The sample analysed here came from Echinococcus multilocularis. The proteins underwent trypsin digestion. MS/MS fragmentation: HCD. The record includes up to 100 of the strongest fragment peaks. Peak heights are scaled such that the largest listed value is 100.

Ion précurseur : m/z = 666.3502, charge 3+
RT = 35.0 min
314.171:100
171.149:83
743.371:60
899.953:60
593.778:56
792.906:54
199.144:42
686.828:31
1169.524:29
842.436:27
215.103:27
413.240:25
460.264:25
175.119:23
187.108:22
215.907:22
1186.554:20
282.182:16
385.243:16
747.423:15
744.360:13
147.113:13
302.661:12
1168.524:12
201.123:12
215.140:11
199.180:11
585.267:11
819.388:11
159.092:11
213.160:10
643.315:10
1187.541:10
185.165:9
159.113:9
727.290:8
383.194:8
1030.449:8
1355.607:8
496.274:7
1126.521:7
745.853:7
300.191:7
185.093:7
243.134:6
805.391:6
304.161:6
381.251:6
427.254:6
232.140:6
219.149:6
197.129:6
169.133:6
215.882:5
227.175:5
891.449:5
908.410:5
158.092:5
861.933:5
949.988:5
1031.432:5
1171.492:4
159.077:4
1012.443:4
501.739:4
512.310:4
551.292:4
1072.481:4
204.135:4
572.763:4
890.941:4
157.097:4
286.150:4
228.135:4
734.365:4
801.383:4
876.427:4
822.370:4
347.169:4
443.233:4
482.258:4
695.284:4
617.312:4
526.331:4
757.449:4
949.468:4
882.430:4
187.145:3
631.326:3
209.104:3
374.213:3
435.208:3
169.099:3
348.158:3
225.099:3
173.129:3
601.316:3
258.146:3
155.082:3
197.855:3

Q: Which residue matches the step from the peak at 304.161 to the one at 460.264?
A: The peaks are 156.103 apart, matching arginine (R) with residue mass 156.101.

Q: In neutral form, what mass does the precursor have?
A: 1996.029 Da, from (m/z − 1.00728) × 3.

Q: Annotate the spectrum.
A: 314.171 is b3, 171.149 is a2, 743.371 is y12^2, 899.953 is y15^2, 593.778 is y9^2, 792.906 is y13^2, 199.144 is b2, 686.828 is y11^2, 1169.524 is y9-NH3, 842.436 is y14^2, 215.103 is internal-VD, 413.240 is b4, 460.264 is y3, 175.119 is y1, 187.108 is internal-SV, 1186.554 is y9, 282.182 is internal-VLS-H2O, 385.243 is a4, 201.123 is internal-LS, 585.267 is y9-NH3^2, 213.160 is internal-VL, 643.315 is y10^2, 185.165 is internal-VL-CO, 159.113 is internal-SV-CO, 727.290 is internal-PSYYTD, 300.191 is internal-VLS, 185.093 is internal-PS, 304.161 is y2, 427.254 is internal-DVVL, 197.129 is internal-VP, 169.133 is internal-VP-CO, 891.449 is y15-NH3^2, 158.092 is y1-NH3, 501.739 is y7^2, 512.310 is b5, 1072.481 is y8-NH3, 890.941 is y15-H2O^2, 157.097 is internal-PS-CO, 286.150 is y2-H2O, 734.365 is y12-H2O^2, 822.370 is y6-NH3, 443.233 is y3-NH3, 169.099 is internal-SV-H2O, 348.158 is internal-PSY, 173.129 is internal-LS-CO

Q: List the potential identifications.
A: VVDVVLSVPSYYTDRER [99%]